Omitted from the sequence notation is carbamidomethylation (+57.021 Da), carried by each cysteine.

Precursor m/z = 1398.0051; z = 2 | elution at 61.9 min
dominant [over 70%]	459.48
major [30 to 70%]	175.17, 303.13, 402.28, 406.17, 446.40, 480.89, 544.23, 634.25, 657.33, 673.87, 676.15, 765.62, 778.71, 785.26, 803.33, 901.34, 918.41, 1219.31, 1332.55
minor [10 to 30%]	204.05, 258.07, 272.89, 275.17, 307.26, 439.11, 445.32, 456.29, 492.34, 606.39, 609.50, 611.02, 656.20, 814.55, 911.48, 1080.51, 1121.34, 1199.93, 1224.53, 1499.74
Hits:
* MSACNSNENNENDDS[Phospho]DDENTGVQR 70%
* MSACNS[Phospho]NENNENDDSDDENTGVQR 10%
* MS[Phospho]ACNSNENNENDDSDDENTGVQR 5%
The fragments leave the site open.
Source protein: PHO85 cyclin-6 (PCL6, P40038)
Position in protein: 298-321
Measured neutral mass: 2793.996 Da
Fragment assignments for the leading candidate: 175.17 [y1], 303.13 [y2], 402.28 [y3], 459.48 [y4], 634.25 [b6-NH3], 803.33 [y7], 918.41 [y8], 1332.55 [y12-H3PO4 or y23^2]

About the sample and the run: Source organism: Saccharomyces cerevisiae. Digestion enzyme: trypsin. Measured on Orbitrap Fusion Lumos. Expect fragment mass errors of up to 0.5 m/z.